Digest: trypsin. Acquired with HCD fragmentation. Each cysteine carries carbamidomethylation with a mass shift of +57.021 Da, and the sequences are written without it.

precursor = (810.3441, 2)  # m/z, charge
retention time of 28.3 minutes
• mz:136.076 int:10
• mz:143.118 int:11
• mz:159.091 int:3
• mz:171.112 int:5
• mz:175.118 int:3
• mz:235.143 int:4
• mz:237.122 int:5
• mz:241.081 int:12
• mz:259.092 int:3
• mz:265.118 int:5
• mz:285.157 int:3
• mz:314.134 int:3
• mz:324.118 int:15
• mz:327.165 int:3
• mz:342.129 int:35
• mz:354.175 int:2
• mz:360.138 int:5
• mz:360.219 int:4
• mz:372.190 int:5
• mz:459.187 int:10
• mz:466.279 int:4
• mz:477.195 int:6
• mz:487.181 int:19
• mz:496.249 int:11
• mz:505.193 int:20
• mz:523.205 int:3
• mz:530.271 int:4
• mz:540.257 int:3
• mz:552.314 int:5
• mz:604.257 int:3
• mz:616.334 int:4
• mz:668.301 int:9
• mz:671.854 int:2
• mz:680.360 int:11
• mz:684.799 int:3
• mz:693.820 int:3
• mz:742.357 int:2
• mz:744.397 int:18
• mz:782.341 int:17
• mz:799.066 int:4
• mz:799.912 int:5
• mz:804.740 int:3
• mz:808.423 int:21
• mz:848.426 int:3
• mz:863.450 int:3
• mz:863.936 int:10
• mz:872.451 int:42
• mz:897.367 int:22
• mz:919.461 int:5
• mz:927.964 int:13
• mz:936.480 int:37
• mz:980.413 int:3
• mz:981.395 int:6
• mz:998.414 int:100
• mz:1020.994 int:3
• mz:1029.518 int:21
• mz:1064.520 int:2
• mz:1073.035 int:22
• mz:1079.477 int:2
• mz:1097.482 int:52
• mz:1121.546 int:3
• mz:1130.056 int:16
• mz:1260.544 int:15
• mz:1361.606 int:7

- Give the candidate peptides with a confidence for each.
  {"[Acetyl]-TDTYVTDNGDGTYR": "99%"}

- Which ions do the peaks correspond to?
  136.08 imm Y, 175.12 y_1, 237.12 internal-TY-CO, 241.08 b_2-H2O, 259.09 b_2, 265.12 internal-TY, 342.13 b_3-H2O, 360.14 b_3, 496.25 y_4, 505.19 b_4-H2O, 523.21 b_4, 604.26 b_5-H2O, 668.30 y_6, 782.34 y_7, 897.37 y_8, 981.40 y_9-NH3, 998.41 y_9, 1079.48 y_10-H2O, 1097.48 y_10, 1260.54 y_11

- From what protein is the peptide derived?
  Filamin-C (FLNC, Q14315), residues 1300 to 1313.